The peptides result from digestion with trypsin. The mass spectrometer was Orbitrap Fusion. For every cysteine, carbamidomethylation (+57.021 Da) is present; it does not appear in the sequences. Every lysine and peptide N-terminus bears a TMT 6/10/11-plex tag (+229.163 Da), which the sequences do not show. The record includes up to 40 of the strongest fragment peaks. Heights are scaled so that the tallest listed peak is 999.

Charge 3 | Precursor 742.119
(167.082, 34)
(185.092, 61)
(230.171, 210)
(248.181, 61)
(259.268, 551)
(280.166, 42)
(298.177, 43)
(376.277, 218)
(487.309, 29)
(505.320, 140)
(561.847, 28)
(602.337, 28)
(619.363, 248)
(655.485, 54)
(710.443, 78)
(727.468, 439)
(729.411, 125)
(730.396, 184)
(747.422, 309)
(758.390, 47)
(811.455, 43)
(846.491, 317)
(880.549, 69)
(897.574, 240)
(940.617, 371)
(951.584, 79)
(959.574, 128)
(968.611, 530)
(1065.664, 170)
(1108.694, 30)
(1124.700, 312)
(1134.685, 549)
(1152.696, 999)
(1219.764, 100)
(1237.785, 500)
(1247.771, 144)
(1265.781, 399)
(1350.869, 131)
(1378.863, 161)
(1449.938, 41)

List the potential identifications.
1. RLLDLGAPSIIVQNEK, 99%

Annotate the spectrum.
1152.696 → b9
1134.685 → b9-18
968.611 → b7
1237.785 → a10
727.468 → b4
1265.781 → b10
940.617 → a7
846.491 → y5
1124.700 → a9
747.422 → y4
619.363 → y3
897.574 → b6
376.277 → y1
230.171 → intact tag
730.396 → y4-17
1065.664 → b8
1378.863 → b11
1247.771 → b10-18
505.320 → y2
1350.869 → a11
959.574 → y6
729.411 → y4-18
951.584 → b7-17
710.443 → b4-17
880.549 → b6-17
185.092 → internal PS
298.177 → internal PSI
280.166 → internal PSI-18
167.082 → internal PS-18
487.309 → y2-18
602.337 → y3-17

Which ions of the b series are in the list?
b4, b6, b7, b8, b9, b10 and b11.